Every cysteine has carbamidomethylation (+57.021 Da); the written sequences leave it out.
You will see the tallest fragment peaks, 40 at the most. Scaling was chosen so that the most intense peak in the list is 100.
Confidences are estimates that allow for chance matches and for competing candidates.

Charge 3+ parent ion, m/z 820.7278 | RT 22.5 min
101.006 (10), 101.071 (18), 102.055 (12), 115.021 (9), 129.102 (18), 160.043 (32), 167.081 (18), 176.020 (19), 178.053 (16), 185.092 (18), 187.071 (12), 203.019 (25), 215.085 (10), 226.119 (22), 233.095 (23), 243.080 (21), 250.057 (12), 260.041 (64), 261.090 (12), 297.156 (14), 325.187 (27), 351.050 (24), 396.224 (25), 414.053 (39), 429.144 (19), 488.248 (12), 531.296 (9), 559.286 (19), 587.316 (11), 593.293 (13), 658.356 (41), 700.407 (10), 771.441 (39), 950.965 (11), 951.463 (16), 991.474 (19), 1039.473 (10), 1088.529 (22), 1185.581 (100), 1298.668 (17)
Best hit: EMEGLSQQYEEKAAAYDKLEK, probability 0.60; alternatively none of these, probability 0.40
Interpreted peaks: 233.095 a2; 243.080 b2-H2O; 429.144 b4-H2O; 101.071 imm. Q; 129.102 y1-H2O; 951.463 y16++ isotope; 261.090 b2; 102.055 a1; 950.965 y16++

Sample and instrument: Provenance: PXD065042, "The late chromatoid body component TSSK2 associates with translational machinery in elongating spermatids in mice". Derived from Mus musculus. Conditions of this sample: strain: C57BL/6; material: testis lysate; treatment: anti-TSSK2 immunoprecipitation; extract: co-immunoprecipitation on Protein G beads. Digestion enzyme: trypsin. Spectra were recorded on Q Exactive HF using HCD fragmentation.